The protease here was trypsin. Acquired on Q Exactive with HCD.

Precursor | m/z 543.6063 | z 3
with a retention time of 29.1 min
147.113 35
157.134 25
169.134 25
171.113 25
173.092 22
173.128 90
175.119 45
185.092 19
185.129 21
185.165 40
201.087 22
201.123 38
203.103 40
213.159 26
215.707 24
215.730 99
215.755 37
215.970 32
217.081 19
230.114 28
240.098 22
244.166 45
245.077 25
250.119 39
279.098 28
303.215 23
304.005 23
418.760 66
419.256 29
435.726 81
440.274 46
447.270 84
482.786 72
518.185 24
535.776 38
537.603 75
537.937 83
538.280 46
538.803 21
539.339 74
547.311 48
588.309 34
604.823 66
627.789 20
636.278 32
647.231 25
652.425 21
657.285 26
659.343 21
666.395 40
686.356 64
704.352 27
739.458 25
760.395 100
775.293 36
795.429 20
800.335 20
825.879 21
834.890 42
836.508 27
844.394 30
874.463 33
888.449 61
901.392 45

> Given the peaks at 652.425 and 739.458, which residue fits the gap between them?
That is a gap of 87.033, so it matches serine (S) (residue mass 87.032).

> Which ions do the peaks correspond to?
mz,ion
147.113,y1 +K
303.215,y2 +R
440.274,y3 +H
539.339,y4 +V
652.425,y5 +I
739.458,y6 +S
836.508,y7 +P
418.760,y7++
447.270,y8++ +G
482.786,y9++ +A
547.311,y10++ +E
604.823,y11++ +D
686.356,y12++ +Y
240.098,b2-H2O
518.185,b4-H2O
647.231,b5-H2O
775.293,b7-H2O
230.114,a2
537.603,prec-H2O+++
537.937,prec-H2O+++ iso1

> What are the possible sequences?
- QEYDEAGPSIVHRK | confident, 99%

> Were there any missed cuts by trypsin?
No cut occurred after R13, so the count is 1.

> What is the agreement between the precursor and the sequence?
m/z calculated: 543.6058. Resulting error: +1.0 ppm.

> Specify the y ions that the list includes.
y1, y2, y3, y4, y5, y6, y7, y8, y9, y10, y11 and y12.

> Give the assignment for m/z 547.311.
The peak at m/z 547.311 belongs to y10++, i.e. the last 10 residues (EAGPSIVHRK), charge 2+.